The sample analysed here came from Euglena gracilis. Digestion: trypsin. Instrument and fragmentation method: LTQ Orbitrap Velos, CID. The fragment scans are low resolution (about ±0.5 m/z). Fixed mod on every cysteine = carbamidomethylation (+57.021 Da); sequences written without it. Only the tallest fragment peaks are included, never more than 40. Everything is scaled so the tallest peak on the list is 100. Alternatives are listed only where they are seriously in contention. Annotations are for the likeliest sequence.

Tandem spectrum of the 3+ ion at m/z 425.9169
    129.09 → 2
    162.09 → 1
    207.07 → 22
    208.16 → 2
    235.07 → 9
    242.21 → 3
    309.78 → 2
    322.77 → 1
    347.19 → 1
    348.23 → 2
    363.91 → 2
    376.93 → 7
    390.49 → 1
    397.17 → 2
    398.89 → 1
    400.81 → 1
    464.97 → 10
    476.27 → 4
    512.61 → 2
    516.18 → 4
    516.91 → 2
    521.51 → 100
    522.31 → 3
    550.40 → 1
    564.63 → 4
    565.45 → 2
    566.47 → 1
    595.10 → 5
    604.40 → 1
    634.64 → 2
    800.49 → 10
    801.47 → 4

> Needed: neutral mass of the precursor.
1274.729 Da, i.e. (m/z − 1.00728) × 3.

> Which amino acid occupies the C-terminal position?
K, that is, lysine.

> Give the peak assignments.
| m/z | ion |
|---|---|
| 207.07 | a2 |
| 235.07 | b2 |
| 242.21 | y2-H2O |
| 348.23 | b3 |
| 397.17 | y10+++ |
| 464.97 | y8++ |
| 521.51 | y9++ |
| 595.10 | y10++ |
| 800.49 | y7 or b7 |

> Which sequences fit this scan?
SFIKPVQESLK (prob. 0.99)

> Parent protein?
Pyruvate dehydrogenase [NADP(+)], mitochondrial (PNO, Q94IN5), residues 1761 to 1771.

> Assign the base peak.
You are looking at y9++ at m/z 521.51, which corresponds to the last 9 residues (IKPVQESLK), charge 2+.

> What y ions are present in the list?
y8, y9 and y10.